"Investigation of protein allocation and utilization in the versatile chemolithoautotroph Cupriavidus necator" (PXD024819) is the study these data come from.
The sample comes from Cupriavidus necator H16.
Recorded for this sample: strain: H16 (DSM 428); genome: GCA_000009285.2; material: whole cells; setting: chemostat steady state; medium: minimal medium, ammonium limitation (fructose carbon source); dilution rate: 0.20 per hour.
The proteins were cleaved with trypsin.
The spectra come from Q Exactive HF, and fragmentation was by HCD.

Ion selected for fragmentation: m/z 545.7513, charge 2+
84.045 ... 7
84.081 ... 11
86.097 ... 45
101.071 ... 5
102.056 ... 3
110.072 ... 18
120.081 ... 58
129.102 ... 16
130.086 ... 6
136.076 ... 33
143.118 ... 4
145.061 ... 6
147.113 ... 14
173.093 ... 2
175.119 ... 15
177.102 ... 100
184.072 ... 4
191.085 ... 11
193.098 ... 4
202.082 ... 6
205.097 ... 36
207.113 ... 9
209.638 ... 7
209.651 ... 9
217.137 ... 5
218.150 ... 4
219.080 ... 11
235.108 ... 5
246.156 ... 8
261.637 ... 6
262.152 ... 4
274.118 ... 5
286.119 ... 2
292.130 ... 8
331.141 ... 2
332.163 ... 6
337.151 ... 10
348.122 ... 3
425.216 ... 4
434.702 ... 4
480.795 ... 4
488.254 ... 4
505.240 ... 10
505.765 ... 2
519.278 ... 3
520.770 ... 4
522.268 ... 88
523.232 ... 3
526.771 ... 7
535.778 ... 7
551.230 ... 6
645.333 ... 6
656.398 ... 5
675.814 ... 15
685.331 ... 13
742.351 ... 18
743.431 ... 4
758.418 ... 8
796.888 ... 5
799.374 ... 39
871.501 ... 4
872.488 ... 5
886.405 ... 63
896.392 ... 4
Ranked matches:
- GFSGGYPYSR (0.99)
Precursor mass error: +0.1 ppm | Share of listed intensity explained: 64% | Bonds covered: 8 of 9 | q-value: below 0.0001 | Precursor neutral mass: 1089.488 Da | Order taken from the database: G1-F2
Ion assignments: 175.119 -> y1, 262.152 -> y2, 425.216 -> y3, 522.268 -> y4, 685.331 -> y5, 742.351 -> y6, 799.374 -> y7, 886.405 -> y8, 205.097 -> b2, 292.130 -> b3, 505.240 -> y4-NH3, 434.702 -> y8-H2O 2+, 274.118 -> b3-H2O, 331.141 -> b4-H2O, 551.230 -> b6-H2O, 177.102 -> a2, 145.061 -> int. SG, 184.072 -> int. SGG-H2O, 202.082 -> int. SGG, 207.113 -> int. FS-CO, 235.108 -> int. FS, 120.081 -> immonium F, 136.076 -> immonium Y